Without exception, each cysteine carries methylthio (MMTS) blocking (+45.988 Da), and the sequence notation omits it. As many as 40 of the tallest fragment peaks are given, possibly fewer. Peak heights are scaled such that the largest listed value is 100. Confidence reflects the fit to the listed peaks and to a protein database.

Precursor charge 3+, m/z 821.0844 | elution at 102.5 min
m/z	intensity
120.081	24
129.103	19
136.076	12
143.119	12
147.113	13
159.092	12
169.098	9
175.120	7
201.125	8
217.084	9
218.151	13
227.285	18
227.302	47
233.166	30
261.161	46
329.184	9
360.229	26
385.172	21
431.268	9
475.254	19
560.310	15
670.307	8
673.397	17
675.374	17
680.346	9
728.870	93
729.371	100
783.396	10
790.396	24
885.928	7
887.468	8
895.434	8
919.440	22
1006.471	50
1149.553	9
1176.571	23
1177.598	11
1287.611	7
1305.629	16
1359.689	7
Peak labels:
120.081	F immonium
129.103	y1-H2O
147.113	y1
169.098	int. PA
201.125	y2-NH3
217.084	int. TD
218.151	y2
233.166	a2
261.161	b2
329.184	y3-H2O
360.229	b3
385.172	int. PATD
431.268	int. FVLA
475.254	y4
673.397	b6
675.374	y6
783.396	y22+++
790.396	y7
885.928	y17-H2O++
919.440	y8
1006.471	y9
1176.571	y11
1287.611	y12-H2O
1305.629	y12
Best candidate: IFVLAEPATDVEGLSEDSIQEAK, confident
Molecular formula: C108H173N25O40
Calculated mass: 2460.2272 Da
Explained intensity: 54%
Residues the ladder does not order: L4-E6, P7-V11, G13-L14, S18-I19, Q20-E21

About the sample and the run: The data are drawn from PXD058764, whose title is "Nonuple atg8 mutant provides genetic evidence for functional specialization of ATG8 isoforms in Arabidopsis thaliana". Sample from Arabidopsis thaliana. The enzyme used for digestion was trypsin. Spectra from Orbitrap Exploris 480, fragmentation method HCD.